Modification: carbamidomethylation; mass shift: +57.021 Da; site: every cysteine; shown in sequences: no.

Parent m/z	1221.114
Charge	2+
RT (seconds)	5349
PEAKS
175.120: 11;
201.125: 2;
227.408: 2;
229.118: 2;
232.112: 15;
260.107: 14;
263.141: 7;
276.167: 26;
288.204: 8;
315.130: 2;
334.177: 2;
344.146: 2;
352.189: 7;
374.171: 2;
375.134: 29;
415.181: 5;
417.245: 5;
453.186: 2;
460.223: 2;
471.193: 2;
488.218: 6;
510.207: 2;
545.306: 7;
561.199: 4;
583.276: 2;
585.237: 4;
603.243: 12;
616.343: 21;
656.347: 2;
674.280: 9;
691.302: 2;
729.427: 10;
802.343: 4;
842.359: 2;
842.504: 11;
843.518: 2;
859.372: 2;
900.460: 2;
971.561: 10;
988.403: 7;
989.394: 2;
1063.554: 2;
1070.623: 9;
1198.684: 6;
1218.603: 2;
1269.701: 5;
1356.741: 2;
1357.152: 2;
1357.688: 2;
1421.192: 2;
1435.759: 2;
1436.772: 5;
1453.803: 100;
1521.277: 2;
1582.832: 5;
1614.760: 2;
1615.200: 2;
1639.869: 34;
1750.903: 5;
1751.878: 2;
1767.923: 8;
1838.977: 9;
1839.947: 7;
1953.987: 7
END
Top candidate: CVDLDAQGEPSAQVELLAQEIR
Confidence in the match: 90%
Modified residues: only the fixed ones
Chemical formula: C102H169N29O38S
Theoretical neutral mass: 2440.1904 Da
Matched intensity: 80%
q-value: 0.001
From protein: Non-ribosomal peptide synthase/polyketide synthase (MXAN_4299, Q1D4E9)
Position in protein: 2521-2542
Protein's organism: Myxococcus xanthus
Observed mass: 2440.213 Da
What each peak is:
| m/z | ion |
|---|---|
| 175.12 | y1 |
| 201.13 | internal DL-CO |
| 229.12 | internal DL |
| 232.11 | a2 |
| 260.11 | b2 |
| 288.20 | y2 |
| 315.13 | internal DAQ |
| 344.15 | internal DLD |
| 375.13 | b3 |
| 415.18 | internal DLDA |
| 417.25 | y3 |
| 460.22 | a4 |
| 488.22 | b4 |
| 545.31 | y4 |
| 585.24 | b5-H2O |
| 603.24 | b5 |
| 616.34 | y5 |
| 674.28 | b6 |
| 729.43 | y6 |
| 802.34 | b7 |
| 842.50 | y7 |
| 859.37 | b8 |
| 971.56 | y8 |
| 988.40 | b9 |
| 1070.62 | y9 |
| 1198.68 | y10 |
| 1269.70 | y11 |
| 1356.74 | y12 |
| 1436.77 | y13-NH3 |
| 1453.80 | y13 |
| 1582.83 | y14 |
| 1639.87 | y15 |
| 1750.90 | y16-NH3 |
| 1767.92 | y16 |
| 1838.98 | y17 |
| 1953.99 | y18 |

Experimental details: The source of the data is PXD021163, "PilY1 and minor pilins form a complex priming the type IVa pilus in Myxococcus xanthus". The sample was taken from Myxococcus xanthus DK 1622. Experimental condition: strain: DK1622 derivative. Proteins were subjected to digestion with trypsin. Which instrument? Q Exactive.